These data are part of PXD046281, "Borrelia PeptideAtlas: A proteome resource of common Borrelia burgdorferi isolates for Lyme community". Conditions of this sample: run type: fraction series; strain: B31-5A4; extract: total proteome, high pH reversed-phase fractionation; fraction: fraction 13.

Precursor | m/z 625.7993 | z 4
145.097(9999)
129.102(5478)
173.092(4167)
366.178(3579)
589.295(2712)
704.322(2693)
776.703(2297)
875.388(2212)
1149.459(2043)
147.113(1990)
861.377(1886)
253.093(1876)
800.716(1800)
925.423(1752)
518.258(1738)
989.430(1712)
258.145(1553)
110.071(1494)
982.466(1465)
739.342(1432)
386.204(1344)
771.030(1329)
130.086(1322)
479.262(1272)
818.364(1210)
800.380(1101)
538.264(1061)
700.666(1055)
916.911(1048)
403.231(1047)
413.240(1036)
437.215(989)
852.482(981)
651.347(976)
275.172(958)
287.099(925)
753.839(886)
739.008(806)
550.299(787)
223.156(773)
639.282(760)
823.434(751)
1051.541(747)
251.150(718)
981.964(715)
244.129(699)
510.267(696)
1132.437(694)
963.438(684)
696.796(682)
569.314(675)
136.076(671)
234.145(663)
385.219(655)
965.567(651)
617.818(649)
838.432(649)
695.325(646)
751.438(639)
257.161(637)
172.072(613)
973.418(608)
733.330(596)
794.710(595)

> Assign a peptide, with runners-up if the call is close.
TALDHIKSELDKC[Carbamidomethyl]NGNDADQQK (0.99)

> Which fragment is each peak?
110.071 imm(H); 129.102 y1-H2O+; 130.086 y1-NH3+; 145.097 a2+; 147.113 y1+; 172.072 int. NG; 173.092 b2+; 223.156 int. HI-CO; 244.129 int. DK; 251.150 int. HI; 253.093 int. DH; 257.161 y2-H2O+; 258.145 y2-NH3+; 275.172 y2+; 287.099 int. GND; 366.178 int. LDH; 385.219 y3-H2O+; 386.204 y3-NH3+; 403.231 y3+; 437.215 int. ALDH; 479.262 int. LDHI; 510.267 a5+; 518.258 y4+; 538.264 b5+; 589.295 y5+; 639.282 y11++; 651.347 b6+; 696.796 y12++; 700.666 y18+++; 704.322 y6+; 739.008 y19+++; 739.342 y19+++ isotope; 776.703 y20+++; 800.380 y21+++; 800.716 y21+++ isotope; 818.364 y7+; 861.377 y15++; 875.388 y8+; 916.911 y16-NH3++; 925.423 y16++; 981.964 y17++; 982.466 y17++ isotope; 989.430 y9+; 1132.437 y10-NH3+; 1149.459 y10+

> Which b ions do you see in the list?
b2, b5 and b6.

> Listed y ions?
y1, y2, y3, y4, y5, y6, y7, y8, y9, y10, y11, y12, y15, y16, y17, y18, y19, y20 and y21.